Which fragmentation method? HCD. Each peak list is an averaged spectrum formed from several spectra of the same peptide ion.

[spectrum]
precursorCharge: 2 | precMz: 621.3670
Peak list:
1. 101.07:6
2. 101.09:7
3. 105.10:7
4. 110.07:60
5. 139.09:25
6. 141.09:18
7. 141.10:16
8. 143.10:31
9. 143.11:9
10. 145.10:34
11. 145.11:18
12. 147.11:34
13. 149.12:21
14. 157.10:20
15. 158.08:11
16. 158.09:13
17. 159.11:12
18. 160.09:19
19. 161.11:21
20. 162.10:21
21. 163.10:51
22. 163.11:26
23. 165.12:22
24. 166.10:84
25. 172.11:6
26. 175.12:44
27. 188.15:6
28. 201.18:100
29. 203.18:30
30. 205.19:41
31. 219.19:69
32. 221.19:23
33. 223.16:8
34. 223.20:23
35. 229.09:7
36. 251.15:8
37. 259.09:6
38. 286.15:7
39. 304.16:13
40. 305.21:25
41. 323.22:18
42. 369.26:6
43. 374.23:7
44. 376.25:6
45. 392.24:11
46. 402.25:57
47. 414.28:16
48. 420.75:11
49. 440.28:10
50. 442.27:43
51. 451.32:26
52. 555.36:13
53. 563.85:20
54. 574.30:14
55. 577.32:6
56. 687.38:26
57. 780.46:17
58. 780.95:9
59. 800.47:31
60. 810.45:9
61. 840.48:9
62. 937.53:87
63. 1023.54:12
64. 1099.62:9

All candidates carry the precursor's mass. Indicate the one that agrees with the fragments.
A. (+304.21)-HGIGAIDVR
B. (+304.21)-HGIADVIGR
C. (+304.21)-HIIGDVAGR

Candidate C.

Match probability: 0.99
Assignments: 175.12 (y1), 402.25 (y4), 574.30 (y6), 687.38 (y7), 800.47 (y8), 442.27 (b1), 555.36 (b2), 840.48 (b5), 420.75 (b5++), 158.09 (y1-NH3), 286.15 (y3-NH3), 414.28 (a1), 110.07 (imm H), 305.21 (intact tag)